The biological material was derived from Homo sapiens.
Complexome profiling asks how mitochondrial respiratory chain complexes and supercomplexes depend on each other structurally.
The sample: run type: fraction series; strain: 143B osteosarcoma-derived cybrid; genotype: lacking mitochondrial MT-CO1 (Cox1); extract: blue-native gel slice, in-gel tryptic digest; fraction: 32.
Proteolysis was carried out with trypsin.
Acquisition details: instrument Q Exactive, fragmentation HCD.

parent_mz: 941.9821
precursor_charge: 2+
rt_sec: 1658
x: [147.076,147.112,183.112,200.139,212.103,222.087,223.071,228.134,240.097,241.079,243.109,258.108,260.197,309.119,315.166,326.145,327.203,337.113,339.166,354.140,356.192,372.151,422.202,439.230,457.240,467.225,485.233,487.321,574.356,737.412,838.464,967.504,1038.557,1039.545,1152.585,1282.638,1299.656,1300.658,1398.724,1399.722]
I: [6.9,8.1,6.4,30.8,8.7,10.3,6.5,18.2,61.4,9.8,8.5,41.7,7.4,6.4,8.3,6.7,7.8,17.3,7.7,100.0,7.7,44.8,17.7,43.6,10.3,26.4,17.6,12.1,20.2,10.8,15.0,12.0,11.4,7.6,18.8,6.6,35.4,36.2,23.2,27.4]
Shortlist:
  EQNIVFNAETYSNLIK: 0.99
Backbone bonds with an ion: 12 of 15 | Protein's organism: Homo sapiens
Fragment assignments:
m/z 147.112: y1
m/z 200.139: internal NI-CO
m/z 228.134: internal NI
m/z 240.097: b2-H2O
m/z 241.079: b2-NH3
m/z 243.109: internal QN
m/z 258.108: b2
m/z 260.197: y2
m/z 315.166: internal SNL
m/z 327.203: internal NIV
m/z 354.140: b3-H2O
m/z 356.192: internal QNI
m/z 372.151: b3
m/z 457.240: a4
m/z 467.225: b4-H2O
m/z 485.233: b4
m/z 487.321: y4
m/z 574.356: y5
m/z 737.412: y6
m/z 838.464: y7
m/z 967.504: y8
m/z 1152.585: y10
m/z 1282.638: y11-NH3
m/z 1299.656: y11
m/z 1300.658: y11 M+1
m/z 1398.724: y12
m/z 1399.722: y12 M+1